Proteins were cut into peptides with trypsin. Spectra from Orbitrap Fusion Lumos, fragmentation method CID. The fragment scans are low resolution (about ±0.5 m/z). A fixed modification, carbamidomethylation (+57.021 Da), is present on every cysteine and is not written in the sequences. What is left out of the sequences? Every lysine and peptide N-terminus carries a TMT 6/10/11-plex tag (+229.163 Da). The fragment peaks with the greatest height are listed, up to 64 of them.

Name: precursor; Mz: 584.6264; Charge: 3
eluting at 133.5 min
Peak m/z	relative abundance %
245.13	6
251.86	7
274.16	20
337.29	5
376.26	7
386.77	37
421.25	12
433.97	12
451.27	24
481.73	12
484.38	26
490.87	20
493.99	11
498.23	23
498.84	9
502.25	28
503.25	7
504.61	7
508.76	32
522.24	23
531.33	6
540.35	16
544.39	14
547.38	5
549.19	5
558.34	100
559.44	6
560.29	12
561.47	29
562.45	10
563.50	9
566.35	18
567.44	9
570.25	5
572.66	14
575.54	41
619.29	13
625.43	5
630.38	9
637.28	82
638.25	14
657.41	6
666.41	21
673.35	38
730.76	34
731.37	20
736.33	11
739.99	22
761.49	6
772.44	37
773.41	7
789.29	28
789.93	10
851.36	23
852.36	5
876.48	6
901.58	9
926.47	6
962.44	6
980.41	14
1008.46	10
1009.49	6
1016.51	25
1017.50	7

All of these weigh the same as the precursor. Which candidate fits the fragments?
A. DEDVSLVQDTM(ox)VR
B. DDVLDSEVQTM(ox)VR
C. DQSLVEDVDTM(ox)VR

C (DQSLVEDVDTM(ox)VR). b and y ions matched in the spectrum: 4 for A, 5 for B and 14 for C.

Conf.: confident, 99%
Assigned peaks: 274.16 (y2); 386.77 (b5(2+)); 421.25 (y3); 451.27 (b6(2+)); 481.73 (y8-18(2+)); 490.87 (y8(2+)); 508.76 (b7(2+)); 522.24 (y4); 531.33 (y9-18(2+)); 540.35 (y9(2+)); 558.34 (b8(2+)); 560.29 (b3); 619.29 (y5-18); 637.28 (y5); 638.25 (y5+i); 657.41 (b10-18(2+)); 666.41 (b10(2+)); 673.35 (b4); 730.76 (b11-18(2+)); 736.33 (y6); 739.99 (b11(2+)); 772.44 (b5); 773.41 (b5+i); 789.29 (b12(2+)); 851.36 (y7); 852.36 (y7+i); 901.58 (b6); 962.44 (y8-18); 980.41 (y8); 1016.51 (b7); 1017.50 (b7+i)